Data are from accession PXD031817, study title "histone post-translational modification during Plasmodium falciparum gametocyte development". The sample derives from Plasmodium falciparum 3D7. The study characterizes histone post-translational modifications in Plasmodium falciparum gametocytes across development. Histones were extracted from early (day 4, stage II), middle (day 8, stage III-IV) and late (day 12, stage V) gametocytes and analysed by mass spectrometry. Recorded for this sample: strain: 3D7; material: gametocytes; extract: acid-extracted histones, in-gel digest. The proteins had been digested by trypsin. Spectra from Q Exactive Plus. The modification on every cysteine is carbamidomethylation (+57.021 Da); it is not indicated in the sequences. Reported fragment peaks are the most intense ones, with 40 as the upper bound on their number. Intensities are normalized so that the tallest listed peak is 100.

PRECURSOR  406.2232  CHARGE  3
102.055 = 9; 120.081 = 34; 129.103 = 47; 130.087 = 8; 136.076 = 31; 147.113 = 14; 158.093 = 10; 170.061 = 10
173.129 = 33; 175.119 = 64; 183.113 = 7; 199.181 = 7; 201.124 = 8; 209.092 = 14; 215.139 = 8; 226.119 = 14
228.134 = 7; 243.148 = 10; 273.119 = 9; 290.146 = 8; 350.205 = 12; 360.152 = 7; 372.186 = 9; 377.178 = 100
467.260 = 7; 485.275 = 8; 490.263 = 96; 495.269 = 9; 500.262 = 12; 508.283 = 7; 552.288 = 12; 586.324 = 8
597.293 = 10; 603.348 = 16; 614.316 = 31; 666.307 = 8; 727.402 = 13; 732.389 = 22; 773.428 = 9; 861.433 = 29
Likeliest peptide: LNKEEILSDR, very high
Chemical formula: C51H89N15O19; Precursor error: +1.5 ppm; Matched intensity: 70%; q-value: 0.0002; Protein: ATP synthase-associated protein, putative (PF3D7_1303000, Q8IET5); Protein positions: 68-77; Organism: Plasmodium falciparum; Observed mass: 1215.648 Da; Order not shown by the fragments: none
Peak labels: {"175.119": "y1", "290.146": "y2", "377.178": "y3", "490.263": "y4", "603.348": "y5", "732.389": "y6", "861.433": "y7", "495.269": "y8^2+", "552.288": "y9^2+", "228.134": "b2", "485.275": "b4", "614.316": "b5", "727.402": "b6", "158.093": "y1-NH3", "273.119": "y2-NH3", "360.152": "y3-NH3", "586.324": "y5-NH3", "467.260": "b4-H2O", "597.293": "b5-NH3", "173.129": "LS-CO internal", "183.113": "LS-H2O internal", "201.124": "LS internal", "243.148": "NK internal", "372.186": "NKE internal", "102.055": "immonium E"}